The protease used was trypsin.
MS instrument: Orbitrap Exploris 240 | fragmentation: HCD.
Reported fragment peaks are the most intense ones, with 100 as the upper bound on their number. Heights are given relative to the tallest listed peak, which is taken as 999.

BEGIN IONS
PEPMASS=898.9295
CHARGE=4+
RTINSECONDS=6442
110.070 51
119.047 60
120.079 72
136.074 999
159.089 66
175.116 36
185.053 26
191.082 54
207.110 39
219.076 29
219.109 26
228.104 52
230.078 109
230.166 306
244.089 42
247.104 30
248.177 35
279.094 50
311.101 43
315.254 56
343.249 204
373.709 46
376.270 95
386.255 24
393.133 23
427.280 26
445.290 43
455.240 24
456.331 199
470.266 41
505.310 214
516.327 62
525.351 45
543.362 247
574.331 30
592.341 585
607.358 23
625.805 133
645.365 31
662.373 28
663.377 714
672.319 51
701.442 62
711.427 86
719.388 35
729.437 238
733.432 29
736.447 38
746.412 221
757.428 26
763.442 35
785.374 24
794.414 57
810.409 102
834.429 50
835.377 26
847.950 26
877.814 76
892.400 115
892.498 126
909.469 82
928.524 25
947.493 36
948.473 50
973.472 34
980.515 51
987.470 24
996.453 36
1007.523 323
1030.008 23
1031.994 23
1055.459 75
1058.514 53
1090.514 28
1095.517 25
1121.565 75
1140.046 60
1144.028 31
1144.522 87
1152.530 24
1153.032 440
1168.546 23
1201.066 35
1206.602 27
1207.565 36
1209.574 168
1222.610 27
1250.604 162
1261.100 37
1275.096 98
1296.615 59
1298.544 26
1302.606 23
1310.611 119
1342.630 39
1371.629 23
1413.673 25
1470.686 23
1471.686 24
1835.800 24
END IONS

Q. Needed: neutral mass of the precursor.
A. With 1.00728 as the proton mass, (m/z − 1.00728) × 4 = 3591.689 Da.

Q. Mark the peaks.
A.
  136.074 imm Y
  663.377 y4
  592.341 y3
  1153.032 b17 2+
  1007.523 b6
  230.166 cleaved tag
  543.362 b3
  729.437 b4
  746.412 y5-CH4SO
  505.310 y2
  343.249 b1
  456.331 b2
  1209.574 b18 2+
  1250.604 b8
  892.498 b5
  1310.611 b20 2+
  810.409 y5
  1275.096 b19 2+
  1144.522 b17-NH3 2+
  711.427 b4-H2O
  909.469 y6-CH4SO
  1121.565 b7
  159.089 imm W
  701.442 a4
  516.327 ASK(tmt) internal
  315.254 a1
  191.082 M(ox)A-CO internal
  1058.514 y17-CH4SO 2+
  980.515 y7-CH4SO
  279.094 YD internal
  525.351 b3-H2O
  311.101 YM(ox) internal
  445.290 SK(tmt) internal
  244.089 NE internal
  470.266 N(deam)RVV internal
  996.453 b14 2+
  1201.066 b18-NH3 2+
  973.472 y6
  645.365 y4-H2O
  1144.028 b17-H2O 2+
  574.331 y3-H2O
  219.076 M(ox)A internal
  1090.514 y17 2+
  1222.610 a8
  427.280 SK(tmt)-H2O internal
  1413.673 b9
  1095.517 b16 2+
  1835.800 b13
  1471.686 b10 M+1
  1470.686 b10
  393.133 YDN internal

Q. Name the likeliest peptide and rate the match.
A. (tmt)-LISWYDNEYGYSN(deam)RVVDLMAYM(ox)ASK(tmt)E (confidence 90%)

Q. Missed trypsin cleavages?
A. missed=2; after R14 and K25.

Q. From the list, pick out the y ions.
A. y2, y3, y4, y5, y6 and y17.

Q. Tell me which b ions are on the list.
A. b1, b2, b3, b4, b5, b6, b7, b8, b9, b10, b13, b14, b16, b17, b18, b19 and b20.

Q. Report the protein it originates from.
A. Glyceraldehyde-3-phosphate dehydrogenase (Gapdh, P16858), residues 308 to 333 (other genes whose proteins hold it: 3).